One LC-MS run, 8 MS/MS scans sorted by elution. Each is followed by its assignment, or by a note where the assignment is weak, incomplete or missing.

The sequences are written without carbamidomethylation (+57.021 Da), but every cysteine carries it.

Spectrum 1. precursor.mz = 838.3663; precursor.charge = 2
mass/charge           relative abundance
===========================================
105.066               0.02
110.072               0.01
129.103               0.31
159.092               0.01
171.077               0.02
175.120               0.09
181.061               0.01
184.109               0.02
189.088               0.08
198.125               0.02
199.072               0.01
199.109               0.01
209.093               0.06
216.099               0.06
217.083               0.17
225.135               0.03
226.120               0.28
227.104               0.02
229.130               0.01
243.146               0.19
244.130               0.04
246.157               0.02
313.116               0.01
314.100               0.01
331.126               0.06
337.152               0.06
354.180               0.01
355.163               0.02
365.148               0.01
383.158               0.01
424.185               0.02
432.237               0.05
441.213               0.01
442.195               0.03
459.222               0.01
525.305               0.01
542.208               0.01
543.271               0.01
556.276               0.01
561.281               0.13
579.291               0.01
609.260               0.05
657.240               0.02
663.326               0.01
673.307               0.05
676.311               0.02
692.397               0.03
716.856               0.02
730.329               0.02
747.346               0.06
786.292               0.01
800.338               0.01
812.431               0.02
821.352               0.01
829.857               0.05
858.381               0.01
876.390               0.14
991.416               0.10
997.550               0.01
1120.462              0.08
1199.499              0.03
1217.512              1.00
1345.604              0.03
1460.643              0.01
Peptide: SQ[+0.9840]NKPEDEADEWAR
Confidence: medium
Could also be: SQN[+0.9840]KPEDEADEWAR [very low]
Ion assignments for the leading candidate:
- imm W, 159.09
- y1, 175.12
- a2, 189.09
- b2-H2O, 199.07
- internal-PE-CO, 199.11
- internal-PE-H2O, 209.09
- b2, 217.08
- internal-PE, 227.10
- y2-NH3, 229.13
- internal-NK, 243.15
- y2, 246.16
- b3-H2O, 313.12
- b3-NH3, 314.10
- b3, 331.13
- y3, 432.24
- b4-H2O, 441.21
- b4-NH3, 442.20
- b4, 459.22
- internal-PEDEA, 542.21
- y4-H2O, 543.27
- b5, 556.28
- y4, 561.28
- y10++, 609.26
- internal-PEDEAD, 657.24
- y11++, 673.31
- y5, 676.31
- y12++, 730.33
- y6, 747.35
- b7, 800.34
- p-NH3++, 829.86
- y7-H2O, 858.38
- y7, 876.39
- y8, 991.42
- y9, 1120.46
- y10-H2O, 1199.50
- y10, 1217.51
- y11, 1345.60

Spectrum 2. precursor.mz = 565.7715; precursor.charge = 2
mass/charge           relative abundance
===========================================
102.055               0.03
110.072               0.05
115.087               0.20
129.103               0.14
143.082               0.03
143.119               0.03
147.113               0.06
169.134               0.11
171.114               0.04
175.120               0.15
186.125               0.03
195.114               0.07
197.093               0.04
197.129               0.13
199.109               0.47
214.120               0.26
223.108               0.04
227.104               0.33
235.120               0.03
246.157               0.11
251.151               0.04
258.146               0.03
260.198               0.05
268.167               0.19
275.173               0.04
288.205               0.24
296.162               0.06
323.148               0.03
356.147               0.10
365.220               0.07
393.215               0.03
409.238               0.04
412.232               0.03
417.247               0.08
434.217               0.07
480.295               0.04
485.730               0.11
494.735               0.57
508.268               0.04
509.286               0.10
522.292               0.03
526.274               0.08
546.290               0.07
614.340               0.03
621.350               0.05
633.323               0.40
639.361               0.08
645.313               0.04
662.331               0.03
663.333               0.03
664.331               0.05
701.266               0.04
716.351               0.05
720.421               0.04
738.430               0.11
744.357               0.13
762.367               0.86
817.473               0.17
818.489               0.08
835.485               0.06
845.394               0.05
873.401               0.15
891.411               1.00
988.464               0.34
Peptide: [+43.0058]-VPEESEELR
Confidence: high
Could also be: none
Ion assignments:
- imm E, 102.06
- a1, 115.09
- b1, 143.08
- y1, 175.12
- internal-PE-CO, 199.11
- internal-PE, 227.10
- y2, 288.21
- internal-PEE, 356.15
- y3, 417.25
- y8-H2O++, 485.73
- y8++, 494.74
- y4, 546.29
- y5, 633.32
- internal-PEESEE, 701.27
- y6-H2O, 744.36
- y6, 762.37
- y7-H2O, 873.40
- y7, 891.41
- y8, 988.46

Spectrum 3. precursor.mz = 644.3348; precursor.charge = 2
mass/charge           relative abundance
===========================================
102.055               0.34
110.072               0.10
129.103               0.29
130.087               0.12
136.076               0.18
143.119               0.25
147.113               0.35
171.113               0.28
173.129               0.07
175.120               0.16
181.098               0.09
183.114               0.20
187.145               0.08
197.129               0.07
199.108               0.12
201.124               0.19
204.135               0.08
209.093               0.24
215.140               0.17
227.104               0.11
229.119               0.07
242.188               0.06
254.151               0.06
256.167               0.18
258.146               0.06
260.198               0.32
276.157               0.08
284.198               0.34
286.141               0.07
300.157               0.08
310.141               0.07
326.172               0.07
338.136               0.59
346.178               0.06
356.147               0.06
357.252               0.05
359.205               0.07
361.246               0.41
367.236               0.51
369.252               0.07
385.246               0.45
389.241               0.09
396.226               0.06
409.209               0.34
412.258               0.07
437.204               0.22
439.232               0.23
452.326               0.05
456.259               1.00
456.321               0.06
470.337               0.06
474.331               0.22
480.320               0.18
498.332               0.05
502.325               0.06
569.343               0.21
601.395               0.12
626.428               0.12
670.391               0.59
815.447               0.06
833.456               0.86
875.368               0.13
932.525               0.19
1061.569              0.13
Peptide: EPQ[+0.9840]VYTLPPSR
Confidence: high
Could also be: none
Ion assignments:
- a1, 102.06
- imm Y, 136.08
- y1, 175.12
- internal-TL-CO, 187.15
- internal-TL-H2O, 197.13
- a2, 199.11
- internal-Q[+0.9840]V-CO, 201.12
- b2-H2O, 209.09
- internal-TL, 215.14
- b2, 227.10
- internal-Q[+0.9840]V, 229.12
- internal-PQ[+0.9840]V, 326.17
- b3-H2O, 338.14
- b3, 356.15
- y3, 359.21
- b4-H2O, 437.20
- y4-NH3, 439.23
- y4, 456.26
- y5, 569.34
- y6, 670.39
- y7-H2O, 815.45
- y7, 833.46
- y8, 932.53
- y9, 1061.57

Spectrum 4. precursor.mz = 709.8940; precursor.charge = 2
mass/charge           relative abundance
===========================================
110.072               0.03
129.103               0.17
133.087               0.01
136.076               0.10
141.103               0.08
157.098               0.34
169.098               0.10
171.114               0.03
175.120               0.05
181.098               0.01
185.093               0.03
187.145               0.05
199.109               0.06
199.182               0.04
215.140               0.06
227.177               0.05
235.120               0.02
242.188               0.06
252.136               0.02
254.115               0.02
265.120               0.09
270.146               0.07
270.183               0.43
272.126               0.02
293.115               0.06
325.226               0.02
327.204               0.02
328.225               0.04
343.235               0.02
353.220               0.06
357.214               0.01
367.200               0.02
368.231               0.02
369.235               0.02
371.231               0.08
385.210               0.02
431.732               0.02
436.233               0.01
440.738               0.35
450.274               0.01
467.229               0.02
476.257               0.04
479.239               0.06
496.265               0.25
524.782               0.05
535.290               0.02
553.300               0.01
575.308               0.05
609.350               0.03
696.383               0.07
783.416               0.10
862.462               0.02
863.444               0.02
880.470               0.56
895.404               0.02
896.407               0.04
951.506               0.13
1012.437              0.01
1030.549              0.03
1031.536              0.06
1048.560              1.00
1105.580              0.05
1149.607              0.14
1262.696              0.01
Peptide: [+43.0058]-LITPAPSSLPHSR
Confidence: high
Could also be: none
Ion assignments:
- imm H, 110.07
- a1, 129.10
- internal-PA-CO, 141.10
- b1, 157.10
- internal-PA, 169.10
- internal-TP-CO, 171.11
- y1, 175.12
- internal-TP-H2O, 181.10
- internal-PS, 185.09
- internal-IT-CO, 187.15
- internal-TP, 199.11
- internal-IT, 215.14
- internal-PH, 235.12
- a2, 242.19
- internal-TPA-H2O, 252.14
- internal-PSS-H2O, 254.12
- internal-TPA, 270.15
- b2, 270.18
- internal-PSS, 272.13
- a3, 343.24
- b3-H2O, 353.22
- internal-TPAP, 367.20
- b3, 371.23
- internal-PSSL, 385.21
- y8-H2O++, 431.73
- y8++, 440.74
- b4-H2O, 450.27
- y9++, 476.26
- y4-NH3, 479.24
- y4, 496.27
- y10++, 524.78
- internal-PAPSSL, 553.30
- y11++, 575.31
- y5, 609.35
- y6, 696.38
- y7, 783.42
- y8-H2O, 862.46
- y8-NH3, 863.44
- y8, 880.47
- y9, 951.51
- y10-H2O, 1030.55
- y10-NH3, 1031.54
- y10, 1048.56
- y11, 1149.61
- y12, 1262.70

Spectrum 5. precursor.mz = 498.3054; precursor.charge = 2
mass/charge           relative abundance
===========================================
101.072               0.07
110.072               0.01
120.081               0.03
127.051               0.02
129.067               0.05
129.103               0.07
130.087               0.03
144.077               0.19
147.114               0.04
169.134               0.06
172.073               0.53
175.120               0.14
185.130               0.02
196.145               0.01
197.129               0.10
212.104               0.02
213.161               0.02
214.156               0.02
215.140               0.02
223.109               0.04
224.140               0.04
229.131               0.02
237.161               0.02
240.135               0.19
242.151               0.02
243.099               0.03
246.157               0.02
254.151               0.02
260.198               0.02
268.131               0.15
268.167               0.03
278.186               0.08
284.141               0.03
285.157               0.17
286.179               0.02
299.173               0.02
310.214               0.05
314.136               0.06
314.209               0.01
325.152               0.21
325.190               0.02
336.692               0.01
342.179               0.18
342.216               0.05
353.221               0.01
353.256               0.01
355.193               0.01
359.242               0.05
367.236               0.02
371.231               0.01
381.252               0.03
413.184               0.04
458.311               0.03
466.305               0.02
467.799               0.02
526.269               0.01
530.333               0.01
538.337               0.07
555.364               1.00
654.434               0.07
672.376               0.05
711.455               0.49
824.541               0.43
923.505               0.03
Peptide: [+43.0058]-QLGVPVIAR
Confidence: high
Could also be: none
Ion assignments:
- imm Q, 101.07
- a1, 144.08
- internal-VP-CO, 169.13
- b1, 172.07
- y1, 175.12
- internal-IA, 185.13
- internal-VP, 197.13
- internal-VI, 213.16
- y2-NH3, 229.13
- y2, 246.16
- internal-GVP, 254.15
- b2-NH3, 268.13
- y5++, 278.19
- b2, 285.16
- internal-PVI, 310.21
- b3-NH3, 325.15
- b3, 342.18
- y3-NH3, 342.22
- internal-GVPV, 353.22
- y3, 359.24
- internal-LGVP, 367.24
- internal-PVIA, 381.25
- y4, 458.31
- y5-NH3, 538.34
- y5, 555.36
- y6, 654.43
- y7, 711.46
- y8, 824.54

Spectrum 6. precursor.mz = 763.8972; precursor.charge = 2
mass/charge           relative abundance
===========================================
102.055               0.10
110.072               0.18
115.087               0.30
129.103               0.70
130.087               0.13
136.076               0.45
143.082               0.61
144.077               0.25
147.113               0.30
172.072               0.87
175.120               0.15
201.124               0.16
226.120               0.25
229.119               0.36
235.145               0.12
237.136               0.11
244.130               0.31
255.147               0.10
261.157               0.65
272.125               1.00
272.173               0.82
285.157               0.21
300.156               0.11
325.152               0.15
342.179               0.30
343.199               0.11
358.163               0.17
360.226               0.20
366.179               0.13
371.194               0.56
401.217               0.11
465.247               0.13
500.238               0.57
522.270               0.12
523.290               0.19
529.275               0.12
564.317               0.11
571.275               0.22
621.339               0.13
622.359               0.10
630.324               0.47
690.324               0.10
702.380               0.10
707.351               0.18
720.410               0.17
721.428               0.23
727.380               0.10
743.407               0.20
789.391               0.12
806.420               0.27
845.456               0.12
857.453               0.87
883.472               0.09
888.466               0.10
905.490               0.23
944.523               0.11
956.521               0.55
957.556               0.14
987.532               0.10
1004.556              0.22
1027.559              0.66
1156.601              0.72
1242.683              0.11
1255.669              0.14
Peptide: [+43.0058]-VEVEAVNITQEPR
Confidence: high
Could also be: none
Ion assignments:
- imm E, 102.06
- a1, 115.09
- b1, 143.08
- y1, 175.12
- internal-EV-CO, 201.12
- internal-EV, 229.12
- a2, 244.13
- y2-NH3, 255.15
- b2, 272.13
- y2, 272.17
- internal-AVN, 285.16
- internal-VEA, 300.16
- a3, 343.20
- internal-EVE, 358.16
- b3, 371.19
- y3, 401.22
- b4, 500.24
- y4, 529.28
- b5, 571.28
- y5, 630.32
- y6, 743.41
- y7, 857.45
- y8, 956.52
- y9, 1027.56
- y10, 1156.60
- y11, 1255.67

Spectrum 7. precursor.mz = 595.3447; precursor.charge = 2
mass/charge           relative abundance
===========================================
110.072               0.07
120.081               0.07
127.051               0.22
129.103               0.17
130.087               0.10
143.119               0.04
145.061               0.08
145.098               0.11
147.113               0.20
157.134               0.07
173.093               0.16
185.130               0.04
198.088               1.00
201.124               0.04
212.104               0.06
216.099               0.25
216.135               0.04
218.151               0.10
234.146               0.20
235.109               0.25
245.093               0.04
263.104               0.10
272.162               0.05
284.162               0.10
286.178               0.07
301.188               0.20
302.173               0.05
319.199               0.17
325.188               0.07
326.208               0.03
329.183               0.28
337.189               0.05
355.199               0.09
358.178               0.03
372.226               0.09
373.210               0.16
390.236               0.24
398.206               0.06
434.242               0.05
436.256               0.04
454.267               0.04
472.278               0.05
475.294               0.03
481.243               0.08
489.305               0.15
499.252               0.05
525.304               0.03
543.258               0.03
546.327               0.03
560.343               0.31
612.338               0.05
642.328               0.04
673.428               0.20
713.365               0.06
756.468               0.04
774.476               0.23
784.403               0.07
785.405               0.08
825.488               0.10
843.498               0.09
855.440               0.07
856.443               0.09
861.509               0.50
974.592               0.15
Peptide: [+43.0058]-TALSTIAVATAK
Confidence: high
Could also be: none
Ion assignments:
- y1-H2O, 129.10
- y1-NH3, 130.09
- b1, 145.06
- internal-AT-CO, 145.10
- y1, 147.11
- internal-AL-CO, 157.13
- internal-AT, 173.09
- internal-AL, 185.13
- b2-H2O, 198.09
- y2-NH3, 201.12
- b2, 216.10
- y2, 218.15
- y6-NH3++, 272.16
- internal-TIA, 286.18
- a3, 301.19
- y3-NH3, 302.17
- y3, 319.20
- b3, 329.18
- y4-H2O, 372.23
- y4-NH3, 373.21
- y4, 390.24
- b4-H2O, 398.21
- y5-NH3, 472.28
- y5, 489.31
- b5-H2O, 499.25
- y6, 560.34
- b6-H2O, 612.34
- y7, 673.43
- y8-H2O, 756.47
- y8, 774.48
- y9-H2O, 843.50
- y9, 861.51
- y10, 974.59

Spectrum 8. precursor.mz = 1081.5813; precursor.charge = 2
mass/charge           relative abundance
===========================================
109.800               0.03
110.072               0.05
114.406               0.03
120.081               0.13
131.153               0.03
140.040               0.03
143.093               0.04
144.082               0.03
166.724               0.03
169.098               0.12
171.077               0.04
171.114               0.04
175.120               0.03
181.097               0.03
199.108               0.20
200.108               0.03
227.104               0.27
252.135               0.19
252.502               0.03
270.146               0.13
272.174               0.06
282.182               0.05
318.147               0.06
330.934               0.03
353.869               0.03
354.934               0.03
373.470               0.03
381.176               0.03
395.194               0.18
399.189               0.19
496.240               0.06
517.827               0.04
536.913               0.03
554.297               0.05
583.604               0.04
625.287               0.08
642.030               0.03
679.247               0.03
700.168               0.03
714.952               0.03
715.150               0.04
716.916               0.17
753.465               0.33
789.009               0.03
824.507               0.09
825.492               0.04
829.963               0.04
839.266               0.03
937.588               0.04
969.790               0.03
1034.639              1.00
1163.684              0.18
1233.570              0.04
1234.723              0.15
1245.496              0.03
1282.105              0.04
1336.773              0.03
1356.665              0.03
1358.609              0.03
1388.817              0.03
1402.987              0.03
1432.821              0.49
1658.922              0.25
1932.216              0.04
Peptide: FSTPAPQ[+0.9840]PTAEPLAPTVLAPR
Confidence: high
Could also be: none
Ion assignments:
- imm F, 120.08
- internal-PA, 169.10
- internal-TP-CO, 171.11
- y1, 175.12
- internal-TP-H2O, 181.10
- internal-TP, 199.11
- internal-PQ[+0.9840], 227.10
- internal-TPA-H2O, 252.14
- internal-TPA, 270.15
- y2, 272.17
- internal-PLA, 282.18
- b3-H2O, 318.15
- internal-PAPQ[+0.9840], 395.19
- internal-Q[+0.9840]PTA, 399.19
- internal-PQ[+0.9840]PTA, 496.24
- y10++, 517.83
- internal-PQ[+0.9840]PTAE, 625.29
- y14++, 716.92
- y7, 753.47
- y8, 824.51
- y16++, 829.96
- y9, 937.59
- y10, 1034.64
- y11, 1163.68
- y12, 1234.72
- y14, 1432.82
- y16, 1658.92

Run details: Biological source: Homo sapiens. Sample details: clinical group: histologically normal; time: adult; material: heart; extract: basic reversed-phase peptide fractionation; method: basic reversed-phase fractionation, LTQ Orbitrap Velos; fraction: 23. Proteins were subjected to digestion with trypsin. Frag. method: HCD.